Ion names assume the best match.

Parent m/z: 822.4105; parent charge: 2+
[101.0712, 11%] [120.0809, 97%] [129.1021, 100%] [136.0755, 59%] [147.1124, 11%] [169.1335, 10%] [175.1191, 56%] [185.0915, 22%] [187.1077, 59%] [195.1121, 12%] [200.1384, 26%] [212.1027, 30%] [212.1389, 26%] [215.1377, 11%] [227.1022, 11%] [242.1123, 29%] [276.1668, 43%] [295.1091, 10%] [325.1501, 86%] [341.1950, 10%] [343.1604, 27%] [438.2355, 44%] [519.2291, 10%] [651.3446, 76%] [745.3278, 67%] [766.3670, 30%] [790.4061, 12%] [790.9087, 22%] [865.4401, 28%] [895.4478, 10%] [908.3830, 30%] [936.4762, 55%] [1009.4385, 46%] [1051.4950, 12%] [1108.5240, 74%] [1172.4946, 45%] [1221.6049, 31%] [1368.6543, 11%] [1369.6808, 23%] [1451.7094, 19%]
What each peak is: 175.1191 y1 +R; 276.1668 y2 +T; 651.3446 y5 +VFE; 766.3670 y6 +D; 865.4401 y7 +V; 936.4762 y8 +A; 1051.4950 y9 +D; 1108.5240 y10 +G; 1221.6049 y11 +L; 1368.6543 b12; 212.1389 b2-CH4SO; 1451.7094 b13-H2O; 790.4061 prec-CH4SO^2; 343.1604 internal GDAV; 120.0809 imm. F; 790.9087 prec-CH4SO^2+i
Interpretation: KM[Oxidation]FLGDAVDVFETR - 99%
Modified residues: oxidation on M2 | Chemical formula: C73H114N18O23S | Monoisotopic mass: 1642.8025 Da | Explained intensity: 44% | Backbone bonds with an ion: 9 of 13 | From protein: Nucleoporin p58/p45 (NUP58, Q9BVL2) | Residues whose order the peaks leave open: K1-F3, V10-E12

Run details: The analysed material came from Homo sapiens. Sample details: strain: primary human umbilical vein endothelial cells (HUVEC); material: cells; extract: nuclear protein fraction; treatment: untreated control; method: Q Exactive, data-dependent label-free. For digestion, trypsin was used. Tandem mass spectra were obtained by HCD.